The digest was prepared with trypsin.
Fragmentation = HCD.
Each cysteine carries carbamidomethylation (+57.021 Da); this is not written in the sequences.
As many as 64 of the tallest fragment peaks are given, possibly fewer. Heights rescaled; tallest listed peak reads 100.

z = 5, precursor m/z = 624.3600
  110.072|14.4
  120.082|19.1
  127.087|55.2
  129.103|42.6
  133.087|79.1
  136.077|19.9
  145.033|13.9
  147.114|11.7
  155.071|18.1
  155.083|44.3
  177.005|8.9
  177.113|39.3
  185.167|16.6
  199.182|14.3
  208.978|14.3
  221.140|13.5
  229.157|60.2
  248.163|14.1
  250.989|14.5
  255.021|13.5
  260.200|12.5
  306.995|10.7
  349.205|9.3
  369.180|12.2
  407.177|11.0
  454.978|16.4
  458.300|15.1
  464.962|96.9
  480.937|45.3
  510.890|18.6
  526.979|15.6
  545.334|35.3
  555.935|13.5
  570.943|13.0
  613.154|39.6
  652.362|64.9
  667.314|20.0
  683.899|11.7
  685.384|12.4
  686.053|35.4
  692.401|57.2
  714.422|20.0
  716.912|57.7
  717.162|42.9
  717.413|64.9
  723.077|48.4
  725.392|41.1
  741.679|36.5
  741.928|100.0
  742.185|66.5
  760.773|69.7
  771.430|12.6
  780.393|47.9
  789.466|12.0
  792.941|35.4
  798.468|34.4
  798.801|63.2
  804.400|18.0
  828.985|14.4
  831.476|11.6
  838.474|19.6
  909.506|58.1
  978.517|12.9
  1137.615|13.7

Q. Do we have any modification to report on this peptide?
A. Nope.

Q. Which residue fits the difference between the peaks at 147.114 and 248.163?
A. The gap amounts to 101.049; the matching residue is threonine (T) at residue mass 101.048.

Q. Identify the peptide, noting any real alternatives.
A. GPVDEKVIILVHYLLYKYQMKEPITK
Match confidence: 0.99

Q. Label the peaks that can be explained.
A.
147.114,y1
248.163,y2
458.300,y4
1137.615,y9
771.430,y12^2
909.506,y14^2
652.362,y15^3
685.384,y16^3
723.077,y17^3
760.773,y18^3
798.468,y19^3
155.083,b2
369.180,b4
725.392,b7
838.474,b8
129.103,y1-H2O
221.140,y4-NH3^2
127.087,a2
110.072,imm. H
136.077,imm. Y
798.801,y19^3 isotope

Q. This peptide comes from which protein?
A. Melanoma-associated antigen B10 (MAGEB10, Q96LZ2), residues 109 to 134.